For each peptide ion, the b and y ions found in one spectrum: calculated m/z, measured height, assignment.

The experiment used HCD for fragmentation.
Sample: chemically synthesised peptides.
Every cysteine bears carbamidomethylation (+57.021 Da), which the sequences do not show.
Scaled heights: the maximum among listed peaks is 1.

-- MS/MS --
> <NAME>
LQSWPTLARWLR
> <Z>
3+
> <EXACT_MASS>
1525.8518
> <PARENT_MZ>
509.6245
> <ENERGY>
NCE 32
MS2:
175.12 (0.055) "y(1)"
242.15 (0.094) "b(2)"
288.20 (0.004) "y(2)"
329.18 (0.018) "b(3)"
351.21 (0.002) "y(5)++"
407.76 (0.005) "y(6)++"
458.28 (0.017) "y(7)++"
474.28 (0.009) "y(3)"
506.81 (0.306) "y(8)++"
599.85 (0.127) "y(9)++"
630.38 (0.002) "y(4)"
643.36 (1.000) "y(10)++"
701.42 (0.003) "y(5)"
707.39 (0.157) "y(11)++"
915.55 (0.005) "y(7)"
1012.61 (0.020) "y(8)"

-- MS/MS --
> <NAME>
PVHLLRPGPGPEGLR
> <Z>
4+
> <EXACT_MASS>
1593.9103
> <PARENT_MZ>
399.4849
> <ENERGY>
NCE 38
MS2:
175.12 (0.875) "y(1)"
197.13 (0.219) "b(2)"
286.16 (0.100) "y(5)++"
288.20 (0.175) "y(2)"
334.19 (0.288) "b(3)"
345.22 (1.000) "y(3)"
358.73 (0.076) "b(6)++"
435.77 (0.486) "b(8)++"
447.27 (0.096) "b(4)"
474.27 (0.779) "y(4)"
474.27 (0.779) "b(14)+++"
512.81 (0.220) "b(10)++"
571.32 (0.180) "y(5)"
574.83 (0.106) "y(11)++"
628.34 (0.155) "y(6)"
631.37 (0.058) "y(12)++"

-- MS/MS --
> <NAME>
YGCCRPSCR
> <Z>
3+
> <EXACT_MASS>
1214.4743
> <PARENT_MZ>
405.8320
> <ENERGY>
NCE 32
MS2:
175.12 (0.069) "y(1)"
221.09 (0.017) "b(2)"
260.12 (0.007) "y(4)++"
335.15 (0.009) "y(2)"
338.17 (0.025) "y(5)++"
418.19 (0.094) "y(6)++"
422.18 (0.017) "y(3)"
498.20 (0.152) "y(7)++"
519.23 (0.198) "y(4)"
526.71 (1.000) "y(8)++"

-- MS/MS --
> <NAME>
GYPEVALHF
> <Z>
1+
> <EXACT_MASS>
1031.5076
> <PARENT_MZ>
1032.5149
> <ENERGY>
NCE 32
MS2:
221.09 (0.014) "b(2)"
303.15 (1.000) "y(2)"
318.14 (0.032) "b(3)"
416.23 (0.208) "y(3)"
447.19 (0.083) "b(4)"
487.27 (0.218) "y(4)"
546.26 (0.128) "b(5)"
586.33 (0.091) "y(5)"
617.29 (0.254) "b(6)"
730.38 (0.123) "b(7)"
812.43 (0.275) "y(7)"
867.44 (0.204) "b(8)"

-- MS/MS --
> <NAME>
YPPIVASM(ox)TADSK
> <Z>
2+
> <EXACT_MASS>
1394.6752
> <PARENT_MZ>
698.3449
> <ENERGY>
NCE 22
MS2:
147.11 (0.015) "y(1)"
234.14 (0.111) "y(2)"
261.12 (0.682) "b(2)"
349.17 (0.028) "y(3)"
358.18 (0.045) "b(3)"
420.21 (0.014) "y(4)"
471.26 (0.116) "b(4)"
521.26 (0.018) "y(5)"
568.29 (0.443) "y(11)++"
570.33 (0.149) "b(5)"
616.81 (1.000) "y(12)++"
641.37 (0.067) "b(6)"
668.29 (0.023) "y(6)"
728.40 (0.012) "b(7)"
755.32 (0.098) "y(7)"
826.36 (0.184) "y(8)"
875.43 (0.006) "b(8)"
925.43 (0.173) "y(9)"
976.48 (0.007) "b(9)"
1038.51 (0.040) "y(10)"
1047.52 (0.013) "b(10)"
1135.57 (0.936) "y(11)"
1162.54 (0.065) "b(11)"
1232.62 (0.006) "y(12)"
1249.58 (0.009) "b(12)"

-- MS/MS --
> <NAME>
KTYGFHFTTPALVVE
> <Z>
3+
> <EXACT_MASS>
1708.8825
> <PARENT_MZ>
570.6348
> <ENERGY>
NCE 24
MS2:
148.06 (0.296) "y(1)"
230.15 (0.002) "b(2)"
247.13 (0.432) "y(2)"
346.20 (0.014) "y(3)"
459.28 (0.003) "y(4)"
542.27 (0.012) "b(9)++"
597.30 (0.008) "b(5)"
626.31 (0.227) "b(11)++"
659.35 (0.003) "y(12)++"
682.85 (0.949) "b(12)++"
732.39 (1.000) "b(13)++"
734.36 (0.004) "b(6)"
781.92 (0.120) "b(14)++"
982.48 (0.005) "b(8)"
1083.53 (0.016) "b(9)"
1251.62 (0.005) "b(11)"
1364.70 (0.012) "b(12)"

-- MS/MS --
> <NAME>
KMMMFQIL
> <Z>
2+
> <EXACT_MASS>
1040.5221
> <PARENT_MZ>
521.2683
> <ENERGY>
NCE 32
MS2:
132.10 (0.877) "y(1)"
245.19 (0.494) "y(2)"
260.14 (0.063) "b(2)"
261.62 (0.007) "b(4)++"
335.15 (0.060) "b(5)++"
373.24 (0.020) "y(3)"
391.18 (0.255) "b(3)"
399.18 (0.037) "b(6)++"
522.22 (0.810) "b(4)"
669.29 (0.739) "b(5)"
797.35 (1.000) "b(6)"
910.43 (0.256) "b(7)"